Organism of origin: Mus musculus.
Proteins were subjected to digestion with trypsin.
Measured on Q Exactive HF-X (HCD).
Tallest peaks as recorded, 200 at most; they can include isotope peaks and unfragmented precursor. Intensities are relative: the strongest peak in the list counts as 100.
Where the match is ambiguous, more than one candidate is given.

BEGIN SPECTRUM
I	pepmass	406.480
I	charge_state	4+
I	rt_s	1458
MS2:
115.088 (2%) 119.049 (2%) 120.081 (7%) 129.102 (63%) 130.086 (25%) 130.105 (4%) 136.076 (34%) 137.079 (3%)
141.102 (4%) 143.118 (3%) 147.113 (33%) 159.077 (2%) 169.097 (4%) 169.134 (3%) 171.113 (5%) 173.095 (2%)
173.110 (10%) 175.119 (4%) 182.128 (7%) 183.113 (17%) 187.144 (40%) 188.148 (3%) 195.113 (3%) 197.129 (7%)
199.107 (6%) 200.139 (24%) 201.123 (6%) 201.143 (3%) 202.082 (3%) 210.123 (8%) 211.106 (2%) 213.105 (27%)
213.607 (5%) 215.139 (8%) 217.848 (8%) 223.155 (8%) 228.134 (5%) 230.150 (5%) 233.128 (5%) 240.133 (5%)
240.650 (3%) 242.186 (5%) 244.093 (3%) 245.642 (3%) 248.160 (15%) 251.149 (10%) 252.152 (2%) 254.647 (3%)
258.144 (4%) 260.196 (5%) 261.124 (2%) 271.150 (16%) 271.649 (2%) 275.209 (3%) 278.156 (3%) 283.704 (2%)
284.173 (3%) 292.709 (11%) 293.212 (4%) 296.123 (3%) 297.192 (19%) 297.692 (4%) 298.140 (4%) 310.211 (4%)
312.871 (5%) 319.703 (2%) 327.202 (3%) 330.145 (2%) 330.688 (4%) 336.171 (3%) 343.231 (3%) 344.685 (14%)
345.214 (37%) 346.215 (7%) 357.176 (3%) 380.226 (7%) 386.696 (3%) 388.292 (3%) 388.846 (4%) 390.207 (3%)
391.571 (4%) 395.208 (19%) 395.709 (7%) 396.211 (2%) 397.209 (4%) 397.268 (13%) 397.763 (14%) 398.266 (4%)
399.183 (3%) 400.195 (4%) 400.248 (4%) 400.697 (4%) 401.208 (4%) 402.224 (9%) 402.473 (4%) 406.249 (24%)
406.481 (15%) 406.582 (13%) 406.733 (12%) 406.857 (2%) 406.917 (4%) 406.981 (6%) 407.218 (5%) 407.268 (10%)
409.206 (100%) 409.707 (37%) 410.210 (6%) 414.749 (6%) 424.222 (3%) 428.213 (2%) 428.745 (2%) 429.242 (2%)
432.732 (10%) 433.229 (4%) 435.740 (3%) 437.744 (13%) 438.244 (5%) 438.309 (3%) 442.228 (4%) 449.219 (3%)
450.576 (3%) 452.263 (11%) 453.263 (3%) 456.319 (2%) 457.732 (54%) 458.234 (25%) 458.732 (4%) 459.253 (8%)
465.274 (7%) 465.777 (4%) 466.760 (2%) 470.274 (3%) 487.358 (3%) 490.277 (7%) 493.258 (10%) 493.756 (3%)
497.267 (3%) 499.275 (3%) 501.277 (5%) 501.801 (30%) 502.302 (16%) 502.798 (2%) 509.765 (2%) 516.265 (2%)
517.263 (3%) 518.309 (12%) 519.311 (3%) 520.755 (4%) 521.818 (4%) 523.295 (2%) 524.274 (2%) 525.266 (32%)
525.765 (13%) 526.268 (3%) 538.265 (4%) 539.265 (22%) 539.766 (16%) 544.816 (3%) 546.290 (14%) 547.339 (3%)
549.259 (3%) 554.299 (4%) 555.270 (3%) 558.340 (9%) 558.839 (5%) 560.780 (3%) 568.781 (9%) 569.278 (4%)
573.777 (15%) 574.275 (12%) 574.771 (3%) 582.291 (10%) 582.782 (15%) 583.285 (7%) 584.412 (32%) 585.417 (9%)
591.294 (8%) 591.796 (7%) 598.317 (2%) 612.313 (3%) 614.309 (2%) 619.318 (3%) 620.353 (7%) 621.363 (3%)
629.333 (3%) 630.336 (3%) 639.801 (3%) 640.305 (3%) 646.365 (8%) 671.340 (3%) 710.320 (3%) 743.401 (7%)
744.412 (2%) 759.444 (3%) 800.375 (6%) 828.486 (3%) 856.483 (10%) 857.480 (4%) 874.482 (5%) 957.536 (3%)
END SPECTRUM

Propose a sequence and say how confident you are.
HLKEIQDLQSRQK
Posterior probability: 98%

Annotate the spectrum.
129.102: y1-H2O, 130.086: y1-NH3, 130.105: y1-H2O iso1, 147.113: y1, 223.155: a2, 245.642: b4-H2O^2+, 251.149: b2, 252.152: b2 iso1, 254.647: b4^2+, 258.144: y2-NH3, 380.226: y6^2+, 402.224: p-NH3^4+, 402.473: p-NH3^4+ iso1, 406.481: p^4+, 406.733: p^4+ iso1, 406.981: p^4+ iso2, 424.222: b7-NH3^2+, 432.732: b7^2+, 437.744: y7^2+, 438.244: y7^2+ iso1, 490.277: b4-H2O, 493.258: y8-NH3^2+, 493.756: y8-NH3^2+ iso1, 501.277: y4-NH3, 518.309: y4, 519.311: y4 iso1, 614.309: y10-NH3^2+, 629.333: y5-NH3, 630.336: y5-NH3 iso1, 646.365: y5, 759.444: y6, 874.482: y7
Probably mixed in: RGGNRFEPYSNPTK [z=4] - 248.160: y2, 271.150: b3, 345.214: y3, 459.253: y4, 546.290: y5